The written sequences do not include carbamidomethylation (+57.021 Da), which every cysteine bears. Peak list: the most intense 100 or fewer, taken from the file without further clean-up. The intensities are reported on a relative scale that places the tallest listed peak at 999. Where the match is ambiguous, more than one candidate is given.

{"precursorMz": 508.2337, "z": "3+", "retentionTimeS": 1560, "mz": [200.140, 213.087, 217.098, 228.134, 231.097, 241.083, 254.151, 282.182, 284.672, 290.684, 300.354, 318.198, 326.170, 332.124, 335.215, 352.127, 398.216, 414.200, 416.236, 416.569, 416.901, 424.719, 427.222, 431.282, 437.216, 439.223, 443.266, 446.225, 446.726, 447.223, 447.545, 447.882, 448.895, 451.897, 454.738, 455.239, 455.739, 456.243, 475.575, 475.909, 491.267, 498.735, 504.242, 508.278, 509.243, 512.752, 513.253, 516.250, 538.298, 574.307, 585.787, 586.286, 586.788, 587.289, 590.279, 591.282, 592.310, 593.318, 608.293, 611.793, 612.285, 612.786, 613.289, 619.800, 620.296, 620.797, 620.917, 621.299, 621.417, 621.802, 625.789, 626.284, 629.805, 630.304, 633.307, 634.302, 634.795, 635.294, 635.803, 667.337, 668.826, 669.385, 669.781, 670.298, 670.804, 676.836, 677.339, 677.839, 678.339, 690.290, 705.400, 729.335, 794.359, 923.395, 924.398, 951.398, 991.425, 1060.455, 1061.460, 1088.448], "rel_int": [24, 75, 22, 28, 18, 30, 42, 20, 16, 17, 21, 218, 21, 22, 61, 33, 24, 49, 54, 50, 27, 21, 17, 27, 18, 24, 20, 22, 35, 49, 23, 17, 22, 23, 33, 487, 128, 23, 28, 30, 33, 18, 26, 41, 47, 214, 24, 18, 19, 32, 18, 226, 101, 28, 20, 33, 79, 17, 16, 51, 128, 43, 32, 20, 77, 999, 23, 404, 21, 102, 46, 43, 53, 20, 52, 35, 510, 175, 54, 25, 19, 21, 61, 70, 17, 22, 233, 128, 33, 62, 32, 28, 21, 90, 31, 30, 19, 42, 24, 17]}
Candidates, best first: {"ALS[+79.9663]FDNR[+6.0201]GEEHR[+6.0201]": 0.99}
Mods: phosphorylation on S3, a heavy SILAC label on R7 and a heavy SILAC label on R12 | Formula: C47[13C]12H92N21O24P | Theoretical neutral mass: 1521.6764 Da | Bond coverage: 7 of 11 | Protein: Protein kinase C epsilon type (PRKCE, Q02156) | Species: Homo sapiens | Measured neutral mass: 1521.679 Da
Identified fragments: 254.15 = b3-H3PO4, 318.20 = y2, 352.13 = b3, 398.22 = y6^2, 446.73 = y7-NH3^2, 455.24 = y7^2, 455.74 = y7^2 13C, 456.24 = y7^2 13C2, 475.58 = parent-H3PO4^3, 475.91 = parent-H3PO4^3 13C, 504.24 = y8-NH3^2, 512.75 = y8^2, 513.25 = y8^2 13C, 516.25 = b5-H3PO4, 586.29 = y9^2, 586.79 = y9^2 13C, 587.29 = y9^2 13C2, 620.80 = y10-H3PO4^2, 621.30 = y10-H3PO4^2 13C, 621.80 = y10-H3PO4^2 13C2, 633.31 = y5, 669.78 = y10^2, 677.34 = y11-H3PO4^2, 677.84 = y11-H3PO4^2 13C, 678.34 = y11-H3PO4^2 13C2

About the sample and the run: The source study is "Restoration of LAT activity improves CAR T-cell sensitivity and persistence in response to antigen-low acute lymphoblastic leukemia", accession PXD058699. Taxon: Homo sapiens. Experimental condition: strain: Jurkat (CD22BBz CAR clone) co-incubated with NALM6; material: cells; time: 15 min co-incubation; extract: phosphopeptides (TiO2 and Fe-NTA enrichment); fraction: high pH fraction 6. Proteins were cut into peptides with trypsin. Measured on Q Exactive HF-X (HCD).